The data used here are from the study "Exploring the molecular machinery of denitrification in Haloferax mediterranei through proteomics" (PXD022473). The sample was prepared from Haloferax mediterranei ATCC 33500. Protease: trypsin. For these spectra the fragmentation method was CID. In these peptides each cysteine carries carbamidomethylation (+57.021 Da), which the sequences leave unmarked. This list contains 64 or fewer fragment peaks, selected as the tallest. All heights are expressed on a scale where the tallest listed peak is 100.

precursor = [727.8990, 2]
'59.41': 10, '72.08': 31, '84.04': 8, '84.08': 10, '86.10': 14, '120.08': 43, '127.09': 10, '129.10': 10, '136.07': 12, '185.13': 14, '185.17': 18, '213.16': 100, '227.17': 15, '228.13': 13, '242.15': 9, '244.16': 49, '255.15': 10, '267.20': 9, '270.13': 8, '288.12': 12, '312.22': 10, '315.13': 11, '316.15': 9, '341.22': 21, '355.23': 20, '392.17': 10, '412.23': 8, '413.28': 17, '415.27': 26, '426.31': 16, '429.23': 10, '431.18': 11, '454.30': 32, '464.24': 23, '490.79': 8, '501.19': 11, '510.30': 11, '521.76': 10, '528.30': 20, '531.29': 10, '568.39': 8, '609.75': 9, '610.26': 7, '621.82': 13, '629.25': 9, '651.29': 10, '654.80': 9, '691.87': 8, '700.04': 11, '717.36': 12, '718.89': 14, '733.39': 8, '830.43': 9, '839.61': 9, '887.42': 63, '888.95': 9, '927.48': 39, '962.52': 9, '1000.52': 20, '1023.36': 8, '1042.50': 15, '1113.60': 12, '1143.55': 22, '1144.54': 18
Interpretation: VLVTDPIADAGLDR
Reliability: 99%
Monoisotopic mass: 1453.7777 Da
Explained intensity: 40%
Backbone bonds with an ion: 7 of 13
Species: Haloferax mediterranei
Precursor neutral mass: 1453.783 Da
Stretches of unproven order: V1-L2, A8-D9, A10-R14
Ions assigned:
'59.41': 10 "unknown", '72.08': 31 "imm(V)", '84.04': 8 "unknown", '84.08': 10 "unknown", '86.10': 14 "imm(L/I)", '120.08': 43 "unknown", '127.09': 10 "unknown", '129.10': 10 "unknown", '136.07': 12 "unknown", '185.13': 14 "unknown", '185.17': 18 "a2", '213.16': 100 "b2", '227.17': 15 "unknown", '228.13': 13 "unknown", '242.15': 9 "internal AGL", '244.16': 49 "unknown", '255.15': 10 "unknown", '267.20': 9 "unknown", '270.13': 8 "unknown", '288.12': 12 "unknown", '312.22': 10 "b3", '315.13': 11 "internal ADAG", '316.15': 9 "internal VTD", '341.22': 21 "unknown", '355.23': 20 "unknown", '392.17': 10 "unknown", '412.23': 8 "unknown", '413.28': 17 "b4", '415.27': 26 "unknown", '426.31': 16 "unknown", '429.23': 10 "unknown", '431.18': 11 "unknown", '454.30': 32 "unknown", '464.24': 23 "y9^2+", '490.79': 8 "unknown", '501.19': 11 "unknown", '510.30': 11 "b5-H2O", '521.76': 10 "y10^2+", '528.30': 20 "b5", '531.29': 10 "y5", '568.39': 8 "unknown", '609.75': 9 "unknown", '610.26': 7 "unknown", '621.82': 13 "y12^2+", '629.25': 9 "unknown", '651.29': 10 "unknown", '654.80': 9 "unknown", '691.87': 8 "unknown", '700.04': 11 "unknown", '717.36': 12 "y7", '718.89': 14 "p-H2O^2+", '733.39': 8 "unknown", '830.43': 9 "y8", '839.61': 9 "unknown", '887.42': 63 "unknown", '888.95': 9 "unknown", '927.48': 39 "y9", '962.52': 9 "unknown", '1000.52': 20 "unknown", '1023.36': 8 "unknown", '1042.50': 15 "y10", '1113.60': 12 "unknown", '1143.55': 22 "y11", '1144.54': 18 "unknown"